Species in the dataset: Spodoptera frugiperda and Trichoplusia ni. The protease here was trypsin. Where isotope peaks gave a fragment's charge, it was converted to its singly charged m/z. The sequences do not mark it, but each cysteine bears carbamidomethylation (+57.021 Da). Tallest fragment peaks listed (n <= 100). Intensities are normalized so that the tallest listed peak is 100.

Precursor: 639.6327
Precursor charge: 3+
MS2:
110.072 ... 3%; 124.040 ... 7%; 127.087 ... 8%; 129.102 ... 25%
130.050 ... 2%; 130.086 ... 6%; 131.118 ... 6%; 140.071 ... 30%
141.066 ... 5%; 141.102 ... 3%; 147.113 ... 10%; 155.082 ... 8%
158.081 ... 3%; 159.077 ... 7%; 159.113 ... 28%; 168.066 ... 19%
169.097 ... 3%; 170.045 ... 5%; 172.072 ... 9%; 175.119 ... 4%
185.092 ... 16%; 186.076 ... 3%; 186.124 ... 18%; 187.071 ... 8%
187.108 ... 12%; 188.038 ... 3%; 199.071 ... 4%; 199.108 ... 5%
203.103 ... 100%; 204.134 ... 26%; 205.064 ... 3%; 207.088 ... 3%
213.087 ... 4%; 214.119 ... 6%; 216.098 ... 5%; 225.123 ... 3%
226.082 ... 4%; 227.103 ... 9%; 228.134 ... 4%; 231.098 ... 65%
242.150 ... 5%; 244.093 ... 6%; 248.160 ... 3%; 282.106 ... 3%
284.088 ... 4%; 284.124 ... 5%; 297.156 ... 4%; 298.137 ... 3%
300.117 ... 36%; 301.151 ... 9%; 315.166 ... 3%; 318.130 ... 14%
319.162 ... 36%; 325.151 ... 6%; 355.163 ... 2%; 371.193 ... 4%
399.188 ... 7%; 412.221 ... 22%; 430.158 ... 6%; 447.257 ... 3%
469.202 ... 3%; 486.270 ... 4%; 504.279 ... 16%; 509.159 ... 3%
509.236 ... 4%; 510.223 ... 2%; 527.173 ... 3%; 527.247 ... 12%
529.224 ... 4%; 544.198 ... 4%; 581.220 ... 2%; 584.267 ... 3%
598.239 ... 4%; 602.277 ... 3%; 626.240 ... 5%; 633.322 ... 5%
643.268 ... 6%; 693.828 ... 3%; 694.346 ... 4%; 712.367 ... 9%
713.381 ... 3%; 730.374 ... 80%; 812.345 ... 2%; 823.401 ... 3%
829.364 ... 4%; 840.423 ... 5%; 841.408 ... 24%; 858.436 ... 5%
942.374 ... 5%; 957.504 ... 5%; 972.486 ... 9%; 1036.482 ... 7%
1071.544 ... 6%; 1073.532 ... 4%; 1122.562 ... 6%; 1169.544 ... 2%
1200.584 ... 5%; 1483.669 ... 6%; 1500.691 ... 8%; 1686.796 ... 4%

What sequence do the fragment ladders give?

The precursor has m/z 639.6327 and charge 3+, which gives a neutral mass of 1915.876 Da.

y ions in order from the C-terminus, measured from water plus a proton (19.018):
y1 147.113: +128.095 = K
y2 204.134: +57.021 = G
y3 319.162: +115.028 = perhaps D
y4 447.257: +128.095 = K
y5 504.279: +57.022 = G
y6 633.322: +129.043 = E
y7 730.374: +97.052 = P
y8 858.436: +128.062 = Q
y9 957.504: +99.068 = V
y10 1071.544: +114.040 = N
y11 1200.584: +129.040 = E
y 1500.691: +300.107 = a gap that may be H + Y, or N + W (this step gives no order)
y 1686.796: +186.105 = a gap that may be S + V (this step gives no order)
From the final y ion to the full peptide (MH+): 230.09 = a gap that may be E + T (this step gives no order)

Stepping through the b ions from the N-terminus, beginning from a proton (1.007):
b2 231.098: +230.091 = a gap that may be E + T, or M + V (this step gives no order)
b3 318.130: +87.032 = S

Given the precursor mass, the b ion at 318.130 and the y ion at 1500.691 break bonds that are 99.07 apart: V

That gives [230.091 Da]SV[300.107 Da]ENVQPEGK[115.028 Da]GK; these steps do not settle the rest.

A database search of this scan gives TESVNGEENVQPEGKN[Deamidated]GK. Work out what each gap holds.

Gap 230.091 -> TE (230.090)
Gap 300.107 -> NGE (300.107)
Gap 115.028 -> N[Deamidated] (115.027)
The peptide's calculated mass is 1915.876 Da.

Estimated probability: 0.99
Assignments: y(1)-H2O+ 129.102, y(1)-NH3+ 130.086, y(1)+ 147.113, internal GE-CO 159.077, internal NG 172.072, y(2)-H2O+ 186.124, internal GE 187.071, y(2)-NH3+ 187.108, internal PE-CO 199.108, a(2)+ 203.103, y(2)+ 204.134, b(2)-H2O+ 213.087, internal VN 214.119, internal EN-CO 216.098, internal EN-H2O 226.082, internal PE 227.103, internal VQ 228.134, b(2)+ 231.098, internal EN 244.093, internal PEG 284.124, internal EGK-H2O 297.156, b(3)-H2O+ 300.117, y(3)-H2O+ 301.151, internal EGK 315.166, b(3)+ 318.130, y(3)+ 319.162, internal QPE 355.163, b(4)-H2O+ 399.188, internal PEGK 412.221, internal NGEE 430.158, y(4)+ 447.257, y(5)+ 504.279, internal PEGKN[Deamidated] 527.247, internal PEGKN[Deamidated]G 584.267, y(6)+ 633.322, y(13)++ 693.828, y(7)-H2O+ 712.367, y(7)+ 730.374, y(8)-H2O+ 840.423, y(8)-NH3+ 841.408, y(8)+ 858.436, b(9)-H2O+ 942.374, y(9)+ 957.504, y(10)+ 1071.544, y(11)+ 1200.584, y(14)-NH3+ 1483.669, y(14)+ 1500.691, y(16)+ 1686.796